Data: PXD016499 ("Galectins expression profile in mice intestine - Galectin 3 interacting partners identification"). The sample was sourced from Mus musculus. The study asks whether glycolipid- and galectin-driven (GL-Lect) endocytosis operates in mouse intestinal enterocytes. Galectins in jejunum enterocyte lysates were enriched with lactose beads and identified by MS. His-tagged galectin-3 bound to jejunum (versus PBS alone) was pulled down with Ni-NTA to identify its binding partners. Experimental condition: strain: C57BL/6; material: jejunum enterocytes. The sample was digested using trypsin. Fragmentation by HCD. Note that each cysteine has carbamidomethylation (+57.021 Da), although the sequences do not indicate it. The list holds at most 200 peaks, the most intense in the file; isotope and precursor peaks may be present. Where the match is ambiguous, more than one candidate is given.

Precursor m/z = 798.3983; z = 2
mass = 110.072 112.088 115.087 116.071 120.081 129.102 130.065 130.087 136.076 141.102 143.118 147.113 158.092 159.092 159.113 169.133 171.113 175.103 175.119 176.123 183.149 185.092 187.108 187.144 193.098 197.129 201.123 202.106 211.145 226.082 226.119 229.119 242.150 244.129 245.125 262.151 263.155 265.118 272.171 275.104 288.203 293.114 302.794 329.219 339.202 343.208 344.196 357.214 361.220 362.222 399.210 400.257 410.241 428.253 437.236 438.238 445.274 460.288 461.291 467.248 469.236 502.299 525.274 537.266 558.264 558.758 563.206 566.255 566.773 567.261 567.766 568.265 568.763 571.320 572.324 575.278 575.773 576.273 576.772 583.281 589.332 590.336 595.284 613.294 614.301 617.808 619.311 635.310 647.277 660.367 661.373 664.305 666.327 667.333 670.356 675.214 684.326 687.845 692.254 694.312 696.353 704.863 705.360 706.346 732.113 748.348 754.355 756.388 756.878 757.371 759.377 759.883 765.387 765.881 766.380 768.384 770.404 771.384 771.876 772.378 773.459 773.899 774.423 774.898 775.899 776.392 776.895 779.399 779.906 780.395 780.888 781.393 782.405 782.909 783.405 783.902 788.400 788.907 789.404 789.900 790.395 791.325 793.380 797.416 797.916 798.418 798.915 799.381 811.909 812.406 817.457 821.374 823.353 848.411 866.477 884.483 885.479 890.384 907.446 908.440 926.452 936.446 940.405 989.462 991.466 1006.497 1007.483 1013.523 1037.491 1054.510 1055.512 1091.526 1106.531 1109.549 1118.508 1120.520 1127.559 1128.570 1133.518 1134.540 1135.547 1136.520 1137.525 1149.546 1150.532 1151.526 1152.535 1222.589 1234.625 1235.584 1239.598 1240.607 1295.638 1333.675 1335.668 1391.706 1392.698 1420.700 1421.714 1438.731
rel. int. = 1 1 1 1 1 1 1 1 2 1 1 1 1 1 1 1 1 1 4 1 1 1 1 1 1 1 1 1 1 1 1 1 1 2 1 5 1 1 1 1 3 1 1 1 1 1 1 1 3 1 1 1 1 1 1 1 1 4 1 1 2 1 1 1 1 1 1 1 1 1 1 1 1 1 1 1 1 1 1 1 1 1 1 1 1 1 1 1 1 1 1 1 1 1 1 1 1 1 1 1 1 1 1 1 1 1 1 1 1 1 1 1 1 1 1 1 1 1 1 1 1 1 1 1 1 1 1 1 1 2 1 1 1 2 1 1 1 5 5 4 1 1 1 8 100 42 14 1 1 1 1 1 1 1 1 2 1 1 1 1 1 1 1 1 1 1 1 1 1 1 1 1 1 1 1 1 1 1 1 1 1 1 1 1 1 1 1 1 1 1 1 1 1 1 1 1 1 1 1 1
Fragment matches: 175.119 [y1] | 262.151 [y2] | 361.220 [y3] | 460.288 [y4] | 589.332 [y5] | 660.367 [y6] | 773.459 [y7] | 926.452 [y8] | 1054.510 [y9] | 1239.598 [y11] | 187.108 [b2] | 244.129 [b3] | 357.214 [b4] | 428.253 [b5] | 670.356 [b7] | 823.353 [b8] | 936.446 [b9] | 1007.483 [b10] | 1136.520 [b11] | 1235.584 [b12] | 158.092 [y1-NH3] | 245.125 [y2-NH3] | 343.208 [y3-H2O] | 344.196 [y3-NH3] | 571.320 [y5-H2O] | 908.440 [y8-H2O] | 1037.491 [y9-NH3] | 1150.532 [y10-H2O] | 1151.526 [y10-NH3] | 575.773 [y10-H2O^2] | 576.273 [y10-NH3^2] | 696.353 [y13-H2O^2] | 226.119 [b3-H2O] | 339.202 [b4-H2O] | 410.241 [b5-H2O] | 525.274 [b6-NH3] | 989.462 [b10-H2O] | 1118.508 [b11-H2O] | 159.113 [a2] | 329.219 [a4] | 400.257 [a5] | 789.404 [precursor-H2O^2] | 143.118 [internal GL-CO] | 171.113 [internal GL] | 201.123 [internal EV-CO] | 229.119 [internal EV] | 242.150 [internal GLA] | 112.088 [imm(R-NH3)] | 176.123 [y1+i] | 263.155 [y2+i] | 362.222 [y3+i] | 461.291 [y4+i] | 572.324 [y5-H2O+i] | 576.772 [y10-NH3^2+i] | 590.336 [y5+i] | 661.373 [y6+i] | 789.900 [precursor-H2O^2+i] | 790.395 [precursor-H2O^2+2i] | 1055.512 [y9+i] | 1137.525 [b11+i] | 1152.535 [y10-NH3+i] | 1240.607 [y11+i]
Potential peptides:
#1 SVGLANQELAEVVSR plus an aluminium ion in place of three protons (+23.958 Da), site not determined, 90%
Organism: Mus musculus